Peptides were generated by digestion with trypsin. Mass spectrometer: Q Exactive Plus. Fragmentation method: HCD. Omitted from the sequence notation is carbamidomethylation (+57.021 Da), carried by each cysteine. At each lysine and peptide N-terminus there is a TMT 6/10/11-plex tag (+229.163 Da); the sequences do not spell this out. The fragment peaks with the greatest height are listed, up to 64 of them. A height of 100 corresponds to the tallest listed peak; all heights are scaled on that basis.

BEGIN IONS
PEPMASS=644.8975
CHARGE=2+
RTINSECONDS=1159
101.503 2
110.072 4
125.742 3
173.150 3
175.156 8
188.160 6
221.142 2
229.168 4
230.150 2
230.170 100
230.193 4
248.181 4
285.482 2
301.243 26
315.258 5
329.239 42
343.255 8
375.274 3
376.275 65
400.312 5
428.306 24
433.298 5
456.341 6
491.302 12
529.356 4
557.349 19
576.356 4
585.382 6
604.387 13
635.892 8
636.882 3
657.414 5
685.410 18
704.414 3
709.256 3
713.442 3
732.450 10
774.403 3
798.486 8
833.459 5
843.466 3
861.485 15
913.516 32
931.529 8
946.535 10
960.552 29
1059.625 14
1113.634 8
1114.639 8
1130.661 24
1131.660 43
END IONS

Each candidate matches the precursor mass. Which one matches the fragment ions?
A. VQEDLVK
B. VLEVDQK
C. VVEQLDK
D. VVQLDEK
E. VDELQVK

(C)
b and y ions with a match: 4 for A, 4 for B, 12 for C, 6 for D and 4 for E.

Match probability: 99%
Annotation: 376.275 y1 +K, 491.302 y2 +D, 604.387 y3 +L, 732.450 y4 +Q, 861.485 y5 +E, 960.552 y6 +V, 329.239 b1 +V, 428.306 b2 +V, 557.349 b3 +E, 685.410 b4 +Q, 798.486 b5 +L, 913.516 b6 +D, 843.466 y5-H2O, 301.243 a1, 400.312 a2, 529.356 a3, 657.414 a4, 635.892 precursor-H2O 2+, 230.170 whole tag